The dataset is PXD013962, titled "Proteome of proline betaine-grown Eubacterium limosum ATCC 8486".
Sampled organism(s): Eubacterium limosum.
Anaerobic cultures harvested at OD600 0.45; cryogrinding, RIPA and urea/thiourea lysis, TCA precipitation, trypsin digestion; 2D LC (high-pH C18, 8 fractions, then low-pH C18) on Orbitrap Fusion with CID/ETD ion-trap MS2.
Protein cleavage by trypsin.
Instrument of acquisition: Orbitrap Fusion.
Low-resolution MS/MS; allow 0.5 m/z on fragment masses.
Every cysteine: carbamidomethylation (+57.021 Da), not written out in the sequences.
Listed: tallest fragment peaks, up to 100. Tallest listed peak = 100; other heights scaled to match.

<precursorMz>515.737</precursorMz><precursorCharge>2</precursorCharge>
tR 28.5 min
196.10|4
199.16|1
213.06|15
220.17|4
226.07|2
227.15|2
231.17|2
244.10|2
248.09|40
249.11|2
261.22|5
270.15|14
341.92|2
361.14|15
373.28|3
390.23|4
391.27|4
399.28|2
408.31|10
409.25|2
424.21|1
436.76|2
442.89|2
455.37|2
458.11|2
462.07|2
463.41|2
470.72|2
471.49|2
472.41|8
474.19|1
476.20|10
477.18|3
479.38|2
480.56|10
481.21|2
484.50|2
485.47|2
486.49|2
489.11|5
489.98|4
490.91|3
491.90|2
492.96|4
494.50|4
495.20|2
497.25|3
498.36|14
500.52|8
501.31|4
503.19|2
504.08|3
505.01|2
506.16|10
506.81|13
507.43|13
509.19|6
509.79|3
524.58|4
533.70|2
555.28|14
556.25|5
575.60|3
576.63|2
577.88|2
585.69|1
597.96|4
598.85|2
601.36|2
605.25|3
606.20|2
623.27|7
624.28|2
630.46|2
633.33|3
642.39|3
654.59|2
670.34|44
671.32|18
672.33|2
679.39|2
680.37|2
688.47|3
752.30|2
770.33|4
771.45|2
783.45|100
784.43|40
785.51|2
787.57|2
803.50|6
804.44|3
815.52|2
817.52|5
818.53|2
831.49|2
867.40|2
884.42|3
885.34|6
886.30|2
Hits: {"SCLDFFNK": "secure"}
Formula: C46H67N11O14S
Calculated mass: 1029.4590 Da
Matched intensity: 57%
Cleavages seen: 6 of 7
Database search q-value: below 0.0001
Precursor neutral mass: 1029.459 Da
Order not shown by the fragments: S1-C2
Identified fragments: a2 = 220.17, y2-NH3 = 244.10, b2 = 248.09, y2 = 261.22, b3 = 361.14, y3-H2O = 390.23, y3 = 408.31, y3 iso1 = 409.25, b4-H2O = 458.11, b4 = 476.20, b4 iso1 = 477.18, prec-H2O 2+ = 506.81, y4 = 555.28, y4 iso1 = 556.25, b5-H2O = 605.25, b5 = 623.27, b5 iso1 = 624.28, y5 = 670.34, y5 iso1 = 671.32, b6 = 770.33, b6 iso1 = 771.45, y6 = 783.45, y6 iso1 = 784.43, b7-NH3 = 867.40, b7 = 884.42